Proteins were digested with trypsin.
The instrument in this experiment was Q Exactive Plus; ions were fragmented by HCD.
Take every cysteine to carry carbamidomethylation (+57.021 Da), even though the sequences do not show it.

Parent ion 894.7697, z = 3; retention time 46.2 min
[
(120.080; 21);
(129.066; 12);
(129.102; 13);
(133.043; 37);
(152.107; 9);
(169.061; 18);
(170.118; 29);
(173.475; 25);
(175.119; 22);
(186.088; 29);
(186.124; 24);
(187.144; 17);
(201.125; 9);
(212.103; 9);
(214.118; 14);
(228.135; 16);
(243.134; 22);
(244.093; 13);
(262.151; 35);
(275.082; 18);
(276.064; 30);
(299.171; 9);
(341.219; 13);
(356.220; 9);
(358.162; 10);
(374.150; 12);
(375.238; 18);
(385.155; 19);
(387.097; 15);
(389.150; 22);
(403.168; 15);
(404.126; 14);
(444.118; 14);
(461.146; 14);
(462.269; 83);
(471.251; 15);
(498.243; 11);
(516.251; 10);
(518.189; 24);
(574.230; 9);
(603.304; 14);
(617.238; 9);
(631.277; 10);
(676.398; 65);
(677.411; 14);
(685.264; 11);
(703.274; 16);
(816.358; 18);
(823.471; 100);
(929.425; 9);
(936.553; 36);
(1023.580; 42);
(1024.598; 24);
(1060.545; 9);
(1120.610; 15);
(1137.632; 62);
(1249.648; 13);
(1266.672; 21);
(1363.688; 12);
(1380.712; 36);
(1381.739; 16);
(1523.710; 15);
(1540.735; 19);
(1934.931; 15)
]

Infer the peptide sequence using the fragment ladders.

From precursor m/z 894.7697 and charge 3+, the neutral mass comes to 2681.287 Da.

Start at 19.018 (water plus a proton) and follow the y series from the C-terminus:
y1 175.119: +156.101 = R
y2 262.151: +87.032 = S
y3 375.238: +113.087 = L/I
y4 462.269: +87.031 = S
y 676.398: +214.129 = tentatively L/I + T, order unknown
y 823.471: +147.073 = F
y 936.553: +113.082 = L/I
y 1023.580: +87.027 = S
y 1137.632: +114.052 = N
y 1266.672: +129.040 = E
y 1380.712: +114.040 = N
y 1540.735: +160.023 = C(+57.02)
What remains between the final y ion and the whole peptide (MH+)? 1141.56 = an unassigned stretch

b fragments, read from the N-terminus, starting with one proton (1.007):
b2 186.088: +185.081 = tentatively A + N, or G + Q, order unknown
b4 461.146: +275.058 = tentatively C(+57.02) + D, order unknown
b5 574.230: +113.084 = L/I
b6 703.274: +129.044 = E
b7 816.358: +113.084 = L/I

b 816.358 plus y 1540.735 differs from the neutral mass plus two protons by 326.21 = an unassigned stretch

The steps fix <185.081><275.058>LEL<326.21>CNENSLF<214.129>SLSR, where a mass stands for residues that they leave open. L is written for L/I.

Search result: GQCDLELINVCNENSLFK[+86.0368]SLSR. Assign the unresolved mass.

The gap of 185.081 is GQ, calculated 185.080.
The gap of 275.058 is C[+57.0215]D, calculated 275.058.
The gap of 326.21 is INV, calculated 326.195.
The gap of 214.129 is K[+86.0368], calculated 214.132.
Calculated mass 2681.279 Da; observed 2681.287 Da.

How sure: fairly high, 90%
Annotation: 120.08 -> immonium F, 133.04 -> immonium C(cam), 169.06 -> b2-NH3, 175.12 -> y1, 186.09 -> b2, 186.12 -> internal-NV-CO, 201.13 -> internal-SL, 214.12 -> internal-NV, 228.14 -> internal-IN, 243.13 -> internal-LE, 244.09 -> internal-NE, 262.15 -> y2, 275.08 -> internal-CN, 276.06 -> internal-CD, 341.22 -> internal-LIN, 356.22 -> internal-LEL, 358.16 -> internal-DLE, 374.15 -> internal-NVC, 375.24 -> y3, 389.15 -> internal-CDL, 404.13 -> internal-QCD, 444.12 -> b4-NH3, 461.15 -> b4, 462.27 -> y4, 518.19 -> internal-CDLE, 574.23 -> b5, 676.40 -> y5, 685.26 -> b6-H2O, 703.27 -> b6, 816.36 -> b7, 823.47 -> y6, 936.55 -> y7, 1023.58 -> y8, 1120.61 -> y9-NH3, 1137.63 -> y9, 1249.65 -> y10-NH3, 1266.67 -> y10, 1363.69 -> y11-NH3, 1380.71 -> y11, 1523.71 -> y12-NH3, 1540.74 -> y12